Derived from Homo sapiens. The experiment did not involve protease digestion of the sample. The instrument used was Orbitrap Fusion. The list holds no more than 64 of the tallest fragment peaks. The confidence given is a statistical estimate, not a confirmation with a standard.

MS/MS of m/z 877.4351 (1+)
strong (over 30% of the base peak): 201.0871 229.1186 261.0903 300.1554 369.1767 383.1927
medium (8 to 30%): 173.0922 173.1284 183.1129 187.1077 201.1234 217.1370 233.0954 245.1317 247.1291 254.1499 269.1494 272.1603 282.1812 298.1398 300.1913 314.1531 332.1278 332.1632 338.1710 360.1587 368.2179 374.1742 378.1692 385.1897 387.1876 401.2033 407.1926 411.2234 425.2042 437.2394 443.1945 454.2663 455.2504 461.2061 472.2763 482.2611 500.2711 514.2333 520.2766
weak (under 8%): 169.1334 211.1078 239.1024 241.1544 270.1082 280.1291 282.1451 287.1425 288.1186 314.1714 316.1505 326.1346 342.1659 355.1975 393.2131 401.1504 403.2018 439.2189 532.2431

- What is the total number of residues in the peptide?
  Residues: 8.

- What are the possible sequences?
  AEVSLMEV (98%)

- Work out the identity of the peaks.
  173.0922 = a2, 201.0871 = b2, 229.1186 = y2-H2O, 247.1291 = y2, 272.1603 = a3, 282.1812 = VSL-H2O internal, 298.1398 = EVS-H2O internal, 300.1554 = b3, 300.1913 = VSL internal, 314.1531 = SLM-H2O internal, 316.1505 = EVS internal, 332.1632 = SLM internal, 360.1587 = y3-H2O, 369.1767 = b4-H2O, 374.1742 = LME internal, 378.1692 = y3, 387.1876 = b4, 461.2061 = SLME internal, 472.2763 = a5, 482.2611 = b5-H2O, 500.2711 = b5

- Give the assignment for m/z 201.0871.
  The peak at m/z 201.0871 comes from b2, that is, the first 2 residues (AE), charge 1+.

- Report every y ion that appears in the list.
  y2 and y3.

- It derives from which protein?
  FACT complex subunit SSRP1 (SSRP1, Q08945), residues 156 to 163.